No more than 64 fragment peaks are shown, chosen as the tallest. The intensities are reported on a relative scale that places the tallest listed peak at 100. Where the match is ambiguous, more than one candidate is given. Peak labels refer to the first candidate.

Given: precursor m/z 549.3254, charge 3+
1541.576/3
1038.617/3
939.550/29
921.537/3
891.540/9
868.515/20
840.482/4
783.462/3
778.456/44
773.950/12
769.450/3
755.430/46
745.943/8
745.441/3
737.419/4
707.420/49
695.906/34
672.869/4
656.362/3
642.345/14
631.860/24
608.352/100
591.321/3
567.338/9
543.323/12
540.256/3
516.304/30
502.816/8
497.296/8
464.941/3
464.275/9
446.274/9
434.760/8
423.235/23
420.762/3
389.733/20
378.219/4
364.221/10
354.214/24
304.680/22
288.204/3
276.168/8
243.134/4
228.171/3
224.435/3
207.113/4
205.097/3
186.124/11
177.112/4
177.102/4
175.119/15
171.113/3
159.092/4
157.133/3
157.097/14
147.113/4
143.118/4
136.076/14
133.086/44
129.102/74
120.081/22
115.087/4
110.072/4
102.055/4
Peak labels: 102.055 E immonium; 120.081 F immonium; 129.102 a2; 143.118 int. AV-CO; 157.097 b2; 171.113 int. AV; 175.119 y1; 186.124 int. GK; 228.171 a3; 243.134 int. EL; 276.168 y2; 304.680 y5++; 354.214 y6++; 378.219 b7++; 389.733 y7++; 423.235 y3; 434.760 b8++; 446.274 y8++; 464.275 y12+++; 497.296 y13+++; 502.816 y9++; 516.304 y14+++; 543.323 parent-H2O+++; 567.338 y10++; 591.321 y5-NH3; 608.352 y5; 631.860 y11++; 642.345 b6; 695.906 y12++; 707.420 y6; 737.419 b7-H2O; 745.441 y13++; 755.430 b7; 773.950 y14++; 778.456 y7; 868.515 b8; 891.540 y8; 921.537 b9-H2O; 939.550 b9; 1038.617 b10
Assignment: VGVKEELLAVGKFTR [99%]
Formula: C75H128N20O21
Monoisotopic mass: 1644.9563 Da
Precursor error: -1.2 ppm
Share of listed intensity explained: 84%
Taxon: Homo sapiens

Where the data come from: Source organism: Homo sapiens. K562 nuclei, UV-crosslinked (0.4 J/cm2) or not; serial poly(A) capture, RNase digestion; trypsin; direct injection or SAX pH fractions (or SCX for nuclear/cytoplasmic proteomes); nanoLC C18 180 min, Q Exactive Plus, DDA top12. Sample details: strain: K562; material: nuclear fraction; extract: total protein; method: nanoLC-MS/MS Q Exactive Plus, data-dependent; fraction: unfractionated. Protease: trypsin. Fragmentation = HCD.